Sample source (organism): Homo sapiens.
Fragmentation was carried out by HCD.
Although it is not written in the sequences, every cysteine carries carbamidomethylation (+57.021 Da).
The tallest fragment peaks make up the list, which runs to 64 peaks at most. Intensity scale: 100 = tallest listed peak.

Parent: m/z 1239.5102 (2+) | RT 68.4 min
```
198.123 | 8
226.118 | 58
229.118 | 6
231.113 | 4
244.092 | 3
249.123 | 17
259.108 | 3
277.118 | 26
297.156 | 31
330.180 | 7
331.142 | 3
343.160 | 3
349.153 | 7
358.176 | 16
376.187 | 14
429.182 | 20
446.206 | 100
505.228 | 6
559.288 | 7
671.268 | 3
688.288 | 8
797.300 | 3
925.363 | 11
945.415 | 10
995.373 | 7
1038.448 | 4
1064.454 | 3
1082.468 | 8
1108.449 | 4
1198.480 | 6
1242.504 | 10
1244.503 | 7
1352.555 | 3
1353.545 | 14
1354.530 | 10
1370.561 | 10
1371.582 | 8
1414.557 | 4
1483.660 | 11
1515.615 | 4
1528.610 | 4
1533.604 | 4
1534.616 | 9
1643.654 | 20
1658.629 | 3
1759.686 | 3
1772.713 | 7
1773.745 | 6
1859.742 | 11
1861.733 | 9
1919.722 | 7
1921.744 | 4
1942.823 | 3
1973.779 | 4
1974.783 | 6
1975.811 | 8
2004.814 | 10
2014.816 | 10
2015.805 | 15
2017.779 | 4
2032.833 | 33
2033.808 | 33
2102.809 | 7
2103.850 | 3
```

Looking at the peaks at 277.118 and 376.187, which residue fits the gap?
gap=99.069; residue=valine (V); residue mass=99.068

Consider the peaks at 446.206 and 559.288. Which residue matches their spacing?
That is a gap of 113.082, so it matches leucine or isoleucine (L/I) (residue mass 113.084).

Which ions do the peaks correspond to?
446.206 y4 | 226.118 PQ internal | 2032.833 b16 | 297.156 PQA internal | 277.118 b2 | 1643.654 y13 | 429.182 y4-NH3 | 249.123 a2 | 358.176 b3-H2O | 2015.805 b16-NH3 | 1353.545 y11-NH3 | 376.187 b3 | 1483.660 y12 | 1859.742 y15 | 2014.816 b16-H2O | 945.415 y8 | 1370.561 y11 | 2004.814 a16 | 1242.504 y10 | 1082.468 y9 | 198.123 PQ-CO internal | 688.288 b6-H2O | 1919.722 b15 | 995.373 b8 | 559.288 y5 | 349.153 y3 | 2102.809 y17 | 1772.713 y14 | 505.228 b4 | 229.118 VE internal | 1974.783 y16 13C | 1533.604 b12 | 1973.779 y16 | 1108.449 b9 | 1515.615 b12-H2O | 331.142 y3-H2O | 1759.686 b14 | 1352.555 y11-H2O | 1064.454 y9-H2O | 259.108 b2-H2O | 244.092 EN internal | 343.160 VEN internal

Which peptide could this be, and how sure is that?
EFVENSECIQCHPECLPQAM [almost certain]